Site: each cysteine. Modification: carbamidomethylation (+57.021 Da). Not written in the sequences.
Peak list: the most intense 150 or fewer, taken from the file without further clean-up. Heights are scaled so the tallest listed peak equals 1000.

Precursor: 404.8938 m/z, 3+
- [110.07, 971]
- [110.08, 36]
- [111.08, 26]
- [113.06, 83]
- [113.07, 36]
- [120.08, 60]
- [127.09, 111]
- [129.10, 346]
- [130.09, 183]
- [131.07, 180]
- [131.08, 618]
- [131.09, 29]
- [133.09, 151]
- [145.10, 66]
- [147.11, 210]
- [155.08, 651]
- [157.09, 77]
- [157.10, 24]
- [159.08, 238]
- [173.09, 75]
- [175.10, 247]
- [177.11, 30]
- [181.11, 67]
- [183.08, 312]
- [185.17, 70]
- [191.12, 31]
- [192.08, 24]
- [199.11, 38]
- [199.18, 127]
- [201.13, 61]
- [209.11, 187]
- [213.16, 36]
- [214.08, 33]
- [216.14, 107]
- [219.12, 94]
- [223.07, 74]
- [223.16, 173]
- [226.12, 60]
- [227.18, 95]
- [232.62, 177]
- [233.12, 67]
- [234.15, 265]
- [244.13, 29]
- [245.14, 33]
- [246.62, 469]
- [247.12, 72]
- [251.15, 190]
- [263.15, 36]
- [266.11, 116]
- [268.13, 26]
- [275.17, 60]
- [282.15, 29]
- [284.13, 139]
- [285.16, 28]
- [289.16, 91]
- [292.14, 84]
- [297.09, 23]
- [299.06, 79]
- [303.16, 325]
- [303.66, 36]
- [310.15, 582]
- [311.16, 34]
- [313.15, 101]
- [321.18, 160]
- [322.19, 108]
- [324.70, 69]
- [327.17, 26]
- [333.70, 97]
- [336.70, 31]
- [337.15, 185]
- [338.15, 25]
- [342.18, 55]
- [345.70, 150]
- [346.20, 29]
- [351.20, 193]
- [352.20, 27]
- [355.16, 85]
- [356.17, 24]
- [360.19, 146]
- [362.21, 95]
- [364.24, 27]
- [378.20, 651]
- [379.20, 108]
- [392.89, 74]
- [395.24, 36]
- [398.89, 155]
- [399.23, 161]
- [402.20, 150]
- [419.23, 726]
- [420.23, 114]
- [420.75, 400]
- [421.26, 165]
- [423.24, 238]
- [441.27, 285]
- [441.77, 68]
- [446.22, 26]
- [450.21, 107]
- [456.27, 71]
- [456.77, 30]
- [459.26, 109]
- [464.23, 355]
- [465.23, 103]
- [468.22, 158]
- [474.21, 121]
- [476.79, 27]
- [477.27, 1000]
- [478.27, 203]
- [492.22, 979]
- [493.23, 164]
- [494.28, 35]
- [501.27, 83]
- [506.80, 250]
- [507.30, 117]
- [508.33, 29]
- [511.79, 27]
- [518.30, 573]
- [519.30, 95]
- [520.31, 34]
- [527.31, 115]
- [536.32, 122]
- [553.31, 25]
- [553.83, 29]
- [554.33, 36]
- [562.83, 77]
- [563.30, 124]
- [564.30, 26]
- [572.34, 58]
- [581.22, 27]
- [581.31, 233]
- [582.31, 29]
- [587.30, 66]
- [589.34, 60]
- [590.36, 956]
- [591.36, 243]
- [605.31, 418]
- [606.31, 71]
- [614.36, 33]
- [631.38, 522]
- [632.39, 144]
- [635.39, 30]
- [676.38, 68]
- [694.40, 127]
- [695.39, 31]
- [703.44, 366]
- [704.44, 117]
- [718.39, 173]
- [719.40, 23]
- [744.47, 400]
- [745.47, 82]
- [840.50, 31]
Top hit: [Acetyl]-SATAHIIVGSSK
P(correct): 0.99
Molecular formula: C52H89N15O18 | Monoisotopic mass: 1211.6510 Da | Share of listed intensity explained: 56% | Cleavages seen: 10 of 11 | Protein match: Phosphatidylinositol-3-phosphate phosphatase MTMR7 (MTMR7, Q9Y216) | Residues whose order the peaks leave open: S1-A2
Ion assignments:
  110.07 immonium H
  111.08 immonium H isotope
  129.10 y1-H2O
  130.09 y1-NH3
  131.09 y1-NH3 isotope
  147.11 y1
  157.10 internal VG
  173.09 a2
  181.11 internal AH-CO
  183.08 b2-H2O
  185.17 internal IV-CO
  199.18 internal II-CO
  209.11 internal AH
  213.16 internal IV
  216.14 y2-H2O
  223.16 internal HI-CO
  226.12 internal ATA-H2O
  227.18 internal II
  234.15 y2
  244.13 internal ATA
  246.62 b5-H2O++
  247.12 b5-H2O++ isotope
  251.15 internal HI
  284.13 b3-H2O
  292.14 internal TAH-H2O
  303.16 b6-H2O++
  303.66 b6-H2O++ isotope
  310.15 internal TAH
  311.16 internal TAH isotope
  321.18 y3
  322.19 internal AHI
  355.16 b4-H2O
  356.17 b4-H2O isotope
  360.19 y4-H2O
  364.24 internal HII
  378.20 y4
  379.20 y4 isotope
  398.89 precursor-H2O+++
  399.23 precursor-H2O+++ isotope
  420.75 y8++
  421.26 y8++ isotope
  423.24 internal TAHI
  456.27 y9++
  456.77 y9++ isotope
  459.26 y5-H2O
  477.27 y5
  478.27 y5 isotope
  492.22 b5-H2O
  493.23 b5-H2O isotope
  506.80 y10++
  507.30 y10++ isotope
  572.34 y6-H2O
  590.36 y6
  591.36 y6 isotope
  605.31 b6-H2O
  606.31 b6-H2O isotope
  703.44 y7
  704.44 y7 isotope
  718.39 b7-H2O
  719.40 b7-H2O isotope
  840.50 y8

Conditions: The biological material was derived from Homo sapiens. Cleaved with trypsin. Fragmentation was done with HCD.